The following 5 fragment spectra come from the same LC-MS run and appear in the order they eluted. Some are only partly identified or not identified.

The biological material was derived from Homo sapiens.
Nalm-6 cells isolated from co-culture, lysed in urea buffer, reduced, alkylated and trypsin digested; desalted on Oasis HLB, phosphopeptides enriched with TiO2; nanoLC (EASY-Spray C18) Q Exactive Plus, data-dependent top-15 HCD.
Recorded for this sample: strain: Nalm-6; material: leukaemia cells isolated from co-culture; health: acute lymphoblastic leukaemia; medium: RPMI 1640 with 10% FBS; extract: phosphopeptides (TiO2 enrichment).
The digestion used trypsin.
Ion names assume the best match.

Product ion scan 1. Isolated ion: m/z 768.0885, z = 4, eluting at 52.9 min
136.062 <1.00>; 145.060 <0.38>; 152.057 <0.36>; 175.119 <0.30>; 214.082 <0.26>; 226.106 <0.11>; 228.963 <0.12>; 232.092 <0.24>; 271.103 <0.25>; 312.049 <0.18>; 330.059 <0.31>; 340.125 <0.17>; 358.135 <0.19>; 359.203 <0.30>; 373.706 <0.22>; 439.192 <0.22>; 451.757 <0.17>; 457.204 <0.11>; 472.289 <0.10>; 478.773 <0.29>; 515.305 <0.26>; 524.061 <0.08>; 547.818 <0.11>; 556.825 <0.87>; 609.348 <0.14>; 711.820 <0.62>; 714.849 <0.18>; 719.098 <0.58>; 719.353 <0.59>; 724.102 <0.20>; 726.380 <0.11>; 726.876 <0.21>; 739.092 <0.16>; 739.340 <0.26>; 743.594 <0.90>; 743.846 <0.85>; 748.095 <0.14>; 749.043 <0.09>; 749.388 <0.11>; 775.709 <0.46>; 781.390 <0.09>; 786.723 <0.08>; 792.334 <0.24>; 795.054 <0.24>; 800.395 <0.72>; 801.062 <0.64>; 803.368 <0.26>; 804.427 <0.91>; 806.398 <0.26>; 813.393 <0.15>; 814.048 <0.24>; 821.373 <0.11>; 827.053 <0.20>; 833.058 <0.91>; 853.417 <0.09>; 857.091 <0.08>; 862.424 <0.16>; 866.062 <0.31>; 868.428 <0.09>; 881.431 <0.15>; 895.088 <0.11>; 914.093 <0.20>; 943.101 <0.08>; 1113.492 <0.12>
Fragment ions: 175.119 is y1 +R, 515.305 is y4 +PSR, 451.757 is y7^2 +HHI, 556.825 is y9^2 +PI, 853.417 is y14^2, 145.060 is b2 +SG, 232.092 is b3 +S, 547.818 is y9-18^2, 804.427 is y14-98^2, 214.082 is b3-18, 271.103 is b4-18, 358.135 is b5-18, 457.204 is b6-18, 743.594 is parent-98^4, 743.846 is parent-98^4+i
Putative IDs:
1) SGSGSVGN(+0.98)GSSRY(+79.97)SPS(+79.97)QNSPIHHIPSRR: 50%
2) SGSGSVGNGSSRYS(+79.97)PSQNS(+79.97)PIHHIPSRR via the M+1 peak: 20%
3) SGSGSVGNGSSRYS(+79.97)PS(+79.97)QNSPIHHIPSRR via the M+1 peak: 5%

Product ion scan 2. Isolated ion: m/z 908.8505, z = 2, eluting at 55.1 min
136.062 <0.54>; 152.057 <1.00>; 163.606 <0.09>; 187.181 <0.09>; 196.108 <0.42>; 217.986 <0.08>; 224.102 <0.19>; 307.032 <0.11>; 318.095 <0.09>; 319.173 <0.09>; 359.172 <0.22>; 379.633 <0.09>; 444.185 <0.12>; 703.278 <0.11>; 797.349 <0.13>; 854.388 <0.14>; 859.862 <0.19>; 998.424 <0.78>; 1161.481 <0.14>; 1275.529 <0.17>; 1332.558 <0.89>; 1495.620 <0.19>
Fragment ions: 319.173 is y3 +GSR, 797.349 is y9, 854.388 is y10 +G, 998.424 is y12 +GS, 1161.481 is y13 +Y, 1275.529 is y15 +GG, 1332.558 is y16 +G, 1495.620 is y17 +Y, 224.102 is b3-98, 444.185 is b5-98, 859.862 is parent-98^2
Putative IDs:
1) GS(+79.97)PYGGGYGSGGGSGGYGSR: 90%
Modified residues: phosphorylation on S2
Calculated monoisotopic mass: 1815.6850 Da
Source protein: Heterogeneous nuclear ribonucleoprotein A3 (HNRNPA3, P51991)

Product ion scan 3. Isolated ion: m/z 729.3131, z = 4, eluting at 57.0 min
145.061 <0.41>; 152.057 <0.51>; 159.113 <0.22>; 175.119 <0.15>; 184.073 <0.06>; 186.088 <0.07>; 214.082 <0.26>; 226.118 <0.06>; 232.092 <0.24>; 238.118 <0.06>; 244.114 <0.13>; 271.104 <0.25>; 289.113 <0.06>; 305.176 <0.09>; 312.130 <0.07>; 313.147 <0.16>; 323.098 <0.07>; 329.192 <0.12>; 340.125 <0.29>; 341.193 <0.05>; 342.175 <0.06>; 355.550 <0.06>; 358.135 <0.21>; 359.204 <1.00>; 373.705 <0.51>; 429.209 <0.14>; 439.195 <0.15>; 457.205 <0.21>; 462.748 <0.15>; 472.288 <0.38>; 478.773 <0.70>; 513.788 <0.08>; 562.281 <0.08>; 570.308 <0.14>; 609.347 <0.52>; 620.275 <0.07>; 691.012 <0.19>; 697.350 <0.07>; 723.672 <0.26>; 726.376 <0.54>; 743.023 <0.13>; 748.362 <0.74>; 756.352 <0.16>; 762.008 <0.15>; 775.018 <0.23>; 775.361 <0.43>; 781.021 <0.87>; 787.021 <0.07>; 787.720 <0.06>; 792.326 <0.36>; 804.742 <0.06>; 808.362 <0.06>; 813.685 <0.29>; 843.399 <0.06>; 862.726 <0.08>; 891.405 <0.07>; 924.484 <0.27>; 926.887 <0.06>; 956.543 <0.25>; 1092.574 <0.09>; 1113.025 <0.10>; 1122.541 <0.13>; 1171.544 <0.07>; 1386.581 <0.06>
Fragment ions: 175.119 is y1 +R, 359.204 is y3 +PS, 472.288 is y4 +I, 609.347 is y5 +H, 305.176 is y5^2, 373.705 is y6^2 +H, 956.543 is y8 +PI, 478.773 is y8^2, 562.281 is y9^2 +S(+79.97), 775.361 is y13^2, 813.685 is y21^3, 145.061 is b2 +SG, 232.092 is b3 +S, 289.113 is b4 +G, 341.193 is y3-18, 342.175 is y3-17, 570.308 is y10-98^2, 726.376 is y13-98^2, 891.405 is y15-18^2, 214.082 is b3-18, 271.104 is b4-18, 358.135 is b5-18, 457.205 is b6-18
Putative IDs:
1) SGSGSVGN(+0.98)GS(+79.97)SRYSPSQNS(+79.97)PIHHIPSR via the M+1 peak: 85%
Modified residues: deamidation on N8, phosphorylation on S10 and phosphorylation on S19
Calculated monoisotopic mass: 2912.2240 Da
Source protein: Bcl-2-associated transcription factor 1 (BCLAF1, Q9NYF8)

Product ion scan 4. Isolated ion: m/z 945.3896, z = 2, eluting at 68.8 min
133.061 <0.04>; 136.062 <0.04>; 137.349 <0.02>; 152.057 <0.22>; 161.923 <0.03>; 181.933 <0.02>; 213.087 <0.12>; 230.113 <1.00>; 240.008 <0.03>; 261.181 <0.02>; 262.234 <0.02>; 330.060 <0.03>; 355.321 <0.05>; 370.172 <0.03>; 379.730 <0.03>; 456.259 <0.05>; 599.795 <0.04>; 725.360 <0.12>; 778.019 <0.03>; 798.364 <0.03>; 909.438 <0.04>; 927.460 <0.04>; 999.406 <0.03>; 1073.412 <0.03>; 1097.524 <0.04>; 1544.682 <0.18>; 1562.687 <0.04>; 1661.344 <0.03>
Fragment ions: 133.061 is y1 +N, 230.113 is y2 +P, 456.259 is b4, 725.360 is b7 +PGD, 927.460 is b9 +TT, 213.087 is y2-17, 370.172 is y4-18, 909.438 is b9-18, 1097.524 is b11-98, 1562.687 is b15-98
Putative IDs:
1) EGLRPGDTTS(+79.97)TFC(+57.02)GTPN: 35%
2) EGLRPGDTTSTFC(+57.02)GT(+79.97)PN: 30%
3) EGLRPGDTTST(+79.97)FC(+57.02)GTPN: 20%
Positional isomers that this scan does not fully resolve.
Source protein: Protein kinase C iota type (PRKCI, P41743)

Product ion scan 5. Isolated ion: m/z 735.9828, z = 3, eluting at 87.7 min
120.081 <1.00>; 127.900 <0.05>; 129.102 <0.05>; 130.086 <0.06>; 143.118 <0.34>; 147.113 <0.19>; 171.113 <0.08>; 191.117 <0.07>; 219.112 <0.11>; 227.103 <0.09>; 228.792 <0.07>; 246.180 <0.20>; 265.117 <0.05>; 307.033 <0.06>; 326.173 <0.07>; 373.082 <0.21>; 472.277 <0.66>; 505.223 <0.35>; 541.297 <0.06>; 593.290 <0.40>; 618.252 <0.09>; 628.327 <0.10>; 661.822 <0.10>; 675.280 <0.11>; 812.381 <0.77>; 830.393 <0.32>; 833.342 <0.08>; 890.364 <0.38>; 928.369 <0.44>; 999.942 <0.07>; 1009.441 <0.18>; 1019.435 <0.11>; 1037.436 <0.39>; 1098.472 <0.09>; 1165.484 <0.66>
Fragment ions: 147.113 is y1 +K, 246.180 is y2 +V, 472.277 is y4 +PE, 928.369 is y8, 1098.472 is y10 +GI, 219.112 is b2 +FA, 618.252 is b5 +MMH, 675.280 is b6 +G, 833.342 is b8 +GT, 890.364 is b9 +G, 1037.436 is b10 +F, 1165.484 is b12 +AG, 129.102 is y1-18, 130.086 is y1-17, 541.297 is y5-98, 628.327 is y6-98, 830.393 is y8-98, 191.117 is a2, 1009.441 is a10, 143.118 is internal GI-28, 171.113 is internal GI, 227.103 is internal PE, 326.173 is internal PEV, 120.081 is immonium F
Putative IDs:
1) FAMMHGGTGFAGIDSSS(+79.97)PEVK: 90%
2) FAMMHGGTGFAGIDSS(+79.97)SPEVK: 10%
Positional isomers that this scan does not fully resolve.
Modified residues: phosphorylation on S17
Calculated monoisotopic mass: 2204.9272 Da
Source protein: Poly(rC)-binding protein 1 (PCBP1, Q15365)